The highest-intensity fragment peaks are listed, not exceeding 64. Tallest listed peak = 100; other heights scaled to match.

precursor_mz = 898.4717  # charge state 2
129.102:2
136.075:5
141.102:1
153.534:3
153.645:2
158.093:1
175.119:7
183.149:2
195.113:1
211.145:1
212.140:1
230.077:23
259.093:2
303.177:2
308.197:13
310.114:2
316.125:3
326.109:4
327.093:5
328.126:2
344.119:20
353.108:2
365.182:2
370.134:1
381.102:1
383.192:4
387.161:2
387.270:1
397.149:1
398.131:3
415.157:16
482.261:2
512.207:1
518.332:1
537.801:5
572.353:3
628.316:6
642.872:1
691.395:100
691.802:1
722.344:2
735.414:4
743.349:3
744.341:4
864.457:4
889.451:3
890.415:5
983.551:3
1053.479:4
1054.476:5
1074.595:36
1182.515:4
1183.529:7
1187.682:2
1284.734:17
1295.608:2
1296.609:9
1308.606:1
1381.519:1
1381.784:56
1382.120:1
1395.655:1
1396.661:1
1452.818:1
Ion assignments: 175.119 y1 +R | 387.270 y3 +VI | 572.353 y5 +GQ | 735.414 y6 +Y | 864.457 y7 +E | 1074.595 y9 +PI | 537.801 y9(2+) | 1187.682 y10 +L | 1284.734 y11 +P | 642.872 y11(2+) | 1381.784 y12 +P | 691.395 y12(2+) | 1452.818 y13 +A | 230.077 b2 +DN | 344.119 b3 +N | 415.157 b4 +A | 512.207 b5 +P | 722.344 b7 +PL | 158.093 y1-NH3 | 326.109 b3-H2O | 327.093 b3-NH3 | 397.149 b4-H2O | 398.131 b4-NH3 | 316.125 a3 | 387.161 a4 | 183.149 int PL-CO | 195.113 int PP | 211.145 int PL | 308.197 int PPL | 518.332 int PPLPI | 136.075 Imm-Y
Possible sequences:
  DNNAPPLPIEYGQVIR (confidence 99%)
Elemental formula: C80H126N22O25
Share of listed intensity explained: 78%
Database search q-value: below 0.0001
Protein: Diaminopimelate decarboxylase (lysA, A1B3L8)
Position in protein: 247-262
Taxon: Paracoccus denitrificans
Precursor neutral mass: 1794.929 Da

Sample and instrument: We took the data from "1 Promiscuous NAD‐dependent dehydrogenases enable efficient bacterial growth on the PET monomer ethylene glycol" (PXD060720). The analysed material came from Paracoccus denitrificans SD1. For digestion, trypsin was used. How were the spectra acquired? On Orbitrap Exploris 480, using HCD.